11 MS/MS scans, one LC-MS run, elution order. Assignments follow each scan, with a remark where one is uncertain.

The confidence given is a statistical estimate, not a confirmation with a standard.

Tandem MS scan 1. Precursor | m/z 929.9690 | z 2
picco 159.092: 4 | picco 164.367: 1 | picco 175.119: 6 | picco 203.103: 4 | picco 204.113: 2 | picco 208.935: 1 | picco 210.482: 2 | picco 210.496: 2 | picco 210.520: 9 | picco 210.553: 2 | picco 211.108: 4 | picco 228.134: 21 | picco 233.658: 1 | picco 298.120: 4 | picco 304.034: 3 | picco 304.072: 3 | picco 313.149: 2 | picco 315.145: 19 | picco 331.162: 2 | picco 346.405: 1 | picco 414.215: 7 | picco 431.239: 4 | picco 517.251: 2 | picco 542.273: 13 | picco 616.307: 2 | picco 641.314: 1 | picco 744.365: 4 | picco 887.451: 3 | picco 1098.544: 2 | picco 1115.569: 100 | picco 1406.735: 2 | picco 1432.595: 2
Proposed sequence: no reliable match

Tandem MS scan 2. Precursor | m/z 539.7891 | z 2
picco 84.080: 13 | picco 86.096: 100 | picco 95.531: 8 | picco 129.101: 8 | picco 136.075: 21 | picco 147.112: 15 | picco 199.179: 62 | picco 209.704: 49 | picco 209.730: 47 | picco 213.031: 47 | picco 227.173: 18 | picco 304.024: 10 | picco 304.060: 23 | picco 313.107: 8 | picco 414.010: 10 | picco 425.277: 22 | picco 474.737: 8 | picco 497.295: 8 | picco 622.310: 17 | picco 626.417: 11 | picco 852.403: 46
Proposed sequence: none found

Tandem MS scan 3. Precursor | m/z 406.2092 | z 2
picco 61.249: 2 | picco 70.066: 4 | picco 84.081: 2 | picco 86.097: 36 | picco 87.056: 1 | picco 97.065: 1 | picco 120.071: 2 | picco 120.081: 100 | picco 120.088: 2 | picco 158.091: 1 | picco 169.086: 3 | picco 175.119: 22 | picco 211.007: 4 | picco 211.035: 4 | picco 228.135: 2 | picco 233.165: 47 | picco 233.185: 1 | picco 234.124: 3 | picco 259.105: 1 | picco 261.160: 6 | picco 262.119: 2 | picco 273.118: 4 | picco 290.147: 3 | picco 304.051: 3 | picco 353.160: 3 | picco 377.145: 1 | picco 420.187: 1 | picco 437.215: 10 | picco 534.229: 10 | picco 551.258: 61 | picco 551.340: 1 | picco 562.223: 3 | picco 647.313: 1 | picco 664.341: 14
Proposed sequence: unassigned

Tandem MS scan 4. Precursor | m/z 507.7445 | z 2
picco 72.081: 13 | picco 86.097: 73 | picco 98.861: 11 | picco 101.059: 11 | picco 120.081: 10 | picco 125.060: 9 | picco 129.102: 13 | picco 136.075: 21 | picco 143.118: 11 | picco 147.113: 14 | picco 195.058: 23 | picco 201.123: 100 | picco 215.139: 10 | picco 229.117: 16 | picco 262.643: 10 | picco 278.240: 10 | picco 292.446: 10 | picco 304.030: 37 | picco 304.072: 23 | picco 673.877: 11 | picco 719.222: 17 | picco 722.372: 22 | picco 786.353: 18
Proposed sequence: unidentified

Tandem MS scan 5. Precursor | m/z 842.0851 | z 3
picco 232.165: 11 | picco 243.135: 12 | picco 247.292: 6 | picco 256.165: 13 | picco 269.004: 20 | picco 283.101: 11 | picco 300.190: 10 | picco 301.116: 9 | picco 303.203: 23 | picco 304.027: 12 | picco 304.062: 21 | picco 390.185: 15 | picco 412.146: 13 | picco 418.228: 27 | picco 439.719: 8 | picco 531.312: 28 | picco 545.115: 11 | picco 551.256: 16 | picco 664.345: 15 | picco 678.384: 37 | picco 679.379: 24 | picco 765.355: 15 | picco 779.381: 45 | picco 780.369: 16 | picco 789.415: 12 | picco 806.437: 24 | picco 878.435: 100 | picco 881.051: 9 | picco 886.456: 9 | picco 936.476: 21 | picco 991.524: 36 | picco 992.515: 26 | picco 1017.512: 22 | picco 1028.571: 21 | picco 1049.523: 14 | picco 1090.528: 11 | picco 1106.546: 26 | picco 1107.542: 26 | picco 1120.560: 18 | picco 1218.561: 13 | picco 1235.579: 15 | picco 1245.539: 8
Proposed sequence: no reliable match

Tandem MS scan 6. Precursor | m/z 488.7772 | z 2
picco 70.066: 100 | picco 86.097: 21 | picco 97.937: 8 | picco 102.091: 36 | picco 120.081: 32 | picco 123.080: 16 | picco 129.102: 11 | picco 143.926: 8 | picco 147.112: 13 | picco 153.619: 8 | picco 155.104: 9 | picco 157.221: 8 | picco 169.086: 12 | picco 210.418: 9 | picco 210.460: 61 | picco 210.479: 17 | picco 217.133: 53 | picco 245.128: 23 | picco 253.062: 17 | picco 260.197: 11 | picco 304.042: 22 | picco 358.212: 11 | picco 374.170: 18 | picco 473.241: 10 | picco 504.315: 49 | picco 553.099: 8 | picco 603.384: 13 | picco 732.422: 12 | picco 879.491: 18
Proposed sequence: PFEVPFLK - good, 90%
Matched intensity: 62%; Order not fixed by the main ion series: P5-F6
Peaks accounted for:
- immonium P, 70.07
- immonium L/I, 86.10
- immonium F, 120.08
- y1-H2O, 129.10
- y1, 147.11
- a2, 217.13
- b2, 245.13
- y2, 260.20
- internal PFL, 358.21
- b3, 374.17
- b4, 473.24
- y4, 504.32
- y5, 603.38
- y6, 732.42
- y7, 879.49

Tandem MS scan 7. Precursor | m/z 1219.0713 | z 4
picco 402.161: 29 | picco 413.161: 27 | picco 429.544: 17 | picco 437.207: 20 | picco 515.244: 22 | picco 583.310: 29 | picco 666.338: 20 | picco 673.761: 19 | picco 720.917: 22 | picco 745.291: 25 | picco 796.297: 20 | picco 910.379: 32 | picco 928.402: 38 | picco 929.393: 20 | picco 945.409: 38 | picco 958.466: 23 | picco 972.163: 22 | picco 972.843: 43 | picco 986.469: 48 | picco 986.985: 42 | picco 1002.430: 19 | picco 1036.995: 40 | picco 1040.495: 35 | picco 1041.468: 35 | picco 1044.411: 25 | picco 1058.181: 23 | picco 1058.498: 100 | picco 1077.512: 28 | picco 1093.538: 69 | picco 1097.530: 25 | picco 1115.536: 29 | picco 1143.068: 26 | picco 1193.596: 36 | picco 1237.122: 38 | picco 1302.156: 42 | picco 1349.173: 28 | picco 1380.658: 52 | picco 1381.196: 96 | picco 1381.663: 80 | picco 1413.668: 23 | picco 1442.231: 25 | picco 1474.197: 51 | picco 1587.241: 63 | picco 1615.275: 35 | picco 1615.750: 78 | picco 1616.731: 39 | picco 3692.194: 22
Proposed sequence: no peptide assigned

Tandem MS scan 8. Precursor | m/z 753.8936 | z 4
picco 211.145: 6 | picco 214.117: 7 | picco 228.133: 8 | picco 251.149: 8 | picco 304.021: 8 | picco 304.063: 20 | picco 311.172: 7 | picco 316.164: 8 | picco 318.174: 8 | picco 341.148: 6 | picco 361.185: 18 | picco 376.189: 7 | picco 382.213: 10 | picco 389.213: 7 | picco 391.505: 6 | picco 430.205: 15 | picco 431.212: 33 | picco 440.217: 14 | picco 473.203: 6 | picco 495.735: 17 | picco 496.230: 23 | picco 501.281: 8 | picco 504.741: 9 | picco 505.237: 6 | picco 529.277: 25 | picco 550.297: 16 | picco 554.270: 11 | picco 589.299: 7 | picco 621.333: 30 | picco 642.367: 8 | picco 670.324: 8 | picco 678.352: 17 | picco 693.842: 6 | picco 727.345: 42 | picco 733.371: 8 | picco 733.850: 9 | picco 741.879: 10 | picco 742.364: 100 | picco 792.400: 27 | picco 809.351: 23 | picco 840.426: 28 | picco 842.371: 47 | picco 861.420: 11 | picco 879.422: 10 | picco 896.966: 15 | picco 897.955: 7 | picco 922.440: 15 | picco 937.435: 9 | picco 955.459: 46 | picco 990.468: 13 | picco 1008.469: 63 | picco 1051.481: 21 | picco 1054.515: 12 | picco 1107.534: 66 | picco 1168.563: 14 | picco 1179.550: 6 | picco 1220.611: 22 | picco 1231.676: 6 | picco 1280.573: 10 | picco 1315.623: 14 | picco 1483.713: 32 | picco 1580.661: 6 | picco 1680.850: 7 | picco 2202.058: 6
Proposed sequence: no confident match

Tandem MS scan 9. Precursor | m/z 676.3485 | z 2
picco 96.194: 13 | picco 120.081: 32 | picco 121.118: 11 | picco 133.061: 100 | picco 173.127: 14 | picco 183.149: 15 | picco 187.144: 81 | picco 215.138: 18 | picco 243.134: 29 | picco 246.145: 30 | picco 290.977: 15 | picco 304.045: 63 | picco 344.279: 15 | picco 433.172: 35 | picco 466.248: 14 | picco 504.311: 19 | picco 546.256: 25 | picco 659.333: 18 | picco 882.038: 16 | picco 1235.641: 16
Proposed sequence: unassigned

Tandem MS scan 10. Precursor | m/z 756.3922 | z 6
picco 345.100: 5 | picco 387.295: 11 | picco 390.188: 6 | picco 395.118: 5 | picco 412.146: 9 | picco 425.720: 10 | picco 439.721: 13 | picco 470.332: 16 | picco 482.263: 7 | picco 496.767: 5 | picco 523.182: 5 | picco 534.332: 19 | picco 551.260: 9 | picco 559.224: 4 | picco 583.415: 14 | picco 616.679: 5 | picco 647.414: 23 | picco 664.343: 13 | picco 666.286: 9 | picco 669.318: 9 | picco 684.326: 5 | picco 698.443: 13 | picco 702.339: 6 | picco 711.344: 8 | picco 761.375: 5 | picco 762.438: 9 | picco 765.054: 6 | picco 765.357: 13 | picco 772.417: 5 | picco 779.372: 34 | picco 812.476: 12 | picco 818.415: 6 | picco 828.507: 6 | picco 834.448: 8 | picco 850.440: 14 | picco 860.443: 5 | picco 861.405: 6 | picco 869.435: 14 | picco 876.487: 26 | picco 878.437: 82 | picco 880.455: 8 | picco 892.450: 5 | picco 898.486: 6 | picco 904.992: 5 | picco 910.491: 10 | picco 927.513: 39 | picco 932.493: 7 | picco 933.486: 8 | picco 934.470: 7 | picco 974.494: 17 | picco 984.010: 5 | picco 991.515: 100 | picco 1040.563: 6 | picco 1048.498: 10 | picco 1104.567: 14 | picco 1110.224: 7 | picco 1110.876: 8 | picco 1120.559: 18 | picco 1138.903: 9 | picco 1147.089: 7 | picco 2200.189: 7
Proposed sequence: unknown

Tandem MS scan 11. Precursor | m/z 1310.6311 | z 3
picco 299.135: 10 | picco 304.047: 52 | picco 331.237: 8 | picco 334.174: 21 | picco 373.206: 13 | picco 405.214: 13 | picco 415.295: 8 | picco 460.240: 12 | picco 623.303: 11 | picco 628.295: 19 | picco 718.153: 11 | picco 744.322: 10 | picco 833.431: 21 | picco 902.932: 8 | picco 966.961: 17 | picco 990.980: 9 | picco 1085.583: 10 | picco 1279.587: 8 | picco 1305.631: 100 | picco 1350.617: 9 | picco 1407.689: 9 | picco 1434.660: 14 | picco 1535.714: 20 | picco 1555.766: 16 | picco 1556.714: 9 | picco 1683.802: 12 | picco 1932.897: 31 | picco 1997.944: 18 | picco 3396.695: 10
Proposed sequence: no confident match

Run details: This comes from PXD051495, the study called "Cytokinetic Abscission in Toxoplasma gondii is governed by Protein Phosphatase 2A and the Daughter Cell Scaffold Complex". The sample comes from Toxoplasma gondii. The study characterizes a predicted protein phosphatase 2A complex (PP2A-2) and Daughter Cell Scaffold proteins needed for cytokinetic abscission in Toxoplasma gondii tachyzoites. Co-immunoprecipitation of epitope-tagged PP2A-A2 (myc) and PP2A-C2 (Ty) from conditional knockdown strains, with the parental DiCre strain as control, was analysed by mass spectrometry to find interacting partners, in one biological replicate; the soluble input fraction was also analysed. Parasite lysates immunoprecipitated with anti-Ty or anti-myc on protein A beads; iST kit (IP) or urea/trypsin in-solution digestion (input); nanoLC C18 90 min gradient, Q Exactive HF, data-dependent HCD. The proteins had been digested by trypsin. Measured on Q Exactive HF.